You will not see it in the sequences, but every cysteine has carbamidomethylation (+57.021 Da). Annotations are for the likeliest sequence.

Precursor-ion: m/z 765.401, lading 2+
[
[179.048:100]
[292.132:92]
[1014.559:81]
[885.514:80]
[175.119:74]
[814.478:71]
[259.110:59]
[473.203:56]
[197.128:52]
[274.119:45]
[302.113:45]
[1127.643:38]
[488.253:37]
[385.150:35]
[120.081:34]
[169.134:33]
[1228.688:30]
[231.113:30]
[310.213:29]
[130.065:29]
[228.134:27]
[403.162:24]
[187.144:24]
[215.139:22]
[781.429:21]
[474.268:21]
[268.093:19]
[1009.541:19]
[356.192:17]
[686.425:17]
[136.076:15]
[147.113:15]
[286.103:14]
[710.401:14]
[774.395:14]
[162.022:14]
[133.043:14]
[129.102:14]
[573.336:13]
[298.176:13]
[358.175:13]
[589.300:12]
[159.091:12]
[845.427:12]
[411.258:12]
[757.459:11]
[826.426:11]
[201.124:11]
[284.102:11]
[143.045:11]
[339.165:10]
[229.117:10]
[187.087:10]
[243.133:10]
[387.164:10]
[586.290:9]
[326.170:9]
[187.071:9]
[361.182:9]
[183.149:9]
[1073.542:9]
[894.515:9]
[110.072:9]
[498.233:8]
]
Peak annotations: 159.09: imm W, 175.12: y_1, 274.12: a_2, 284.10: b_2-H2O, 302.11: b_2, 361.18: y_3, 385.15: b_3-H2O, 403.16: b_3, 474.27: y_4, 498.23: b_4-H2O, 573.34: y_5, 686.43: y_6, 757.46: y_7, 814.48: y_8, 885.51: y_9, 1014.56: y_10, 1127.64: y_11, 1228.69: y_12
Rank 1: DWTLEAGALVLADR [99%]
Formula: C68H108N18O22
Monoisotopic mass: 1528.7886 Da
Matched intensity: 38%
Cleavages seen: 11 of 13
Observed mass: 1528.787 Da

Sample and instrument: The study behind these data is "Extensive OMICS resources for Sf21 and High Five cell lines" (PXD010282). Species listed for the study: Spodoptera frugiperda and Trichoplusia ni. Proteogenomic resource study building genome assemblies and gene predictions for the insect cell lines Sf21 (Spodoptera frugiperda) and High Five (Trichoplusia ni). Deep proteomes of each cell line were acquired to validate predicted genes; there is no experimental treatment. Recorded for this sample: strain: Sf21; material: cells; extract: tryptic peptides, high pH reversed-phase prefractionated; method: MaxQuant Andromeda peak list, HCD FTMS. Protein digestion was performed with trypsin. Processing: isotope clusters collapsed and converted to charge 1; other peaks left as measured.